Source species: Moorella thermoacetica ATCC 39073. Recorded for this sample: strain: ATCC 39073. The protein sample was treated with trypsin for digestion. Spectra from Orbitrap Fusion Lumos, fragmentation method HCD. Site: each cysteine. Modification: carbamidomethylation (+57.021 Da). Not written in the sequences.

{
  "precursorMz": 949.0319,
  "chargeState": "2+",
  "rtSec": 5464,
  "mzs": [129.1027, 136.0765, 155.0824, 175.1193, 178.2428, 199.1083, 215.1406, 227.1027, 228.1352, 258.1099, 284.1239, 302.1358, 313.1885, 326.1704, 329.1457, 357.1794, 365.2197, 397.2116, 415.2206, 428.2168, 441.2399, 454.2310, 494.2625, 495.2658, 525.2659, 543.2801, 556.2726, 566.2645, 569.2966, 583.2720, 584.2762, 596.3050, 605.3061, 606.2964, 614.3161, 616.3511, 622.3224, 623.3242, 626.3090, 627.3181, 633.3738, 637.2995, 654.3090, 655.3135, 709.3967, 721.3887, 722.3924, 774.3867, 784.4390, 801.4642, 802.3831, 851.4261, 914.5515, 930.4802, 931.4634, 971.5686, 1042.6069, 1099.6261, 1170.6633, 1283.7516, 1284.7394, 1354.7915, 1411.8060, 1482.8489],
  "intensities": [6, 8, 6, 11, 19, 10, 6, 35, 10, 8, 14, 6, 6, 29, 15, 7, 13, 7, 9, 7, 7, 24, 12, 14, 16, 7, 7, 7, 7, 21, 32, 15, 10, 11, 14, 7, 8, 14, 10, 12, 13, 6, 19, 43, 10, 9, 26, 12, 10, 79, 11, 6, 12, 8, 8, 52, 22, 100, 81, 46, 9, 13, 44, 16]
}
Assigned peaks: 175.1193 -> y1+ | 633.3738 -> y5+ | 801.4642 -> y7+ | 914.5515 -> y8+ | 971.5686 -> y9+ | 1042.6069 -> y10+ | 1099.6261 -> y11+ | 1170.6633 -> y12+ | 1283.7516 -> y13+ | 1354.7915 -> y14+ | 1411.8060 -> y15+ | 1482.8489 -> y16+ | 302.1358 -> b3+ | 415.2206 -> b4+ | 543.2801 -> b6+ | 614.3161 -> b7+ | 616.3511 -> y5-NH3+ | 784.4390 -> y7-NH3+ | 155.0824 -> b2-H2O+ | 284.1239 -> b3-H2O+ | 397.2116 -> b4-H2O+ | 525.2659 -> b6-H2O+ | 596.3050 -> b7-H2O+ | 709.3967 -> b8-H2O+ | 313.1885 -> int. LAGA | 365.2197 -> int. PAPV | 136.0765 -> imm Y
Sequence: ATELAGALAGAGLPAPVVYR [0.99]
Mods: none | Molecular formula: C86H141N23O25 | Precursor error: +1.2 ppm | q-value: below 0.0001 | Precursor neutral mass: 1896.049 Da | Order not shown by the fragments: A1-E3, P14-A15, P16-Y19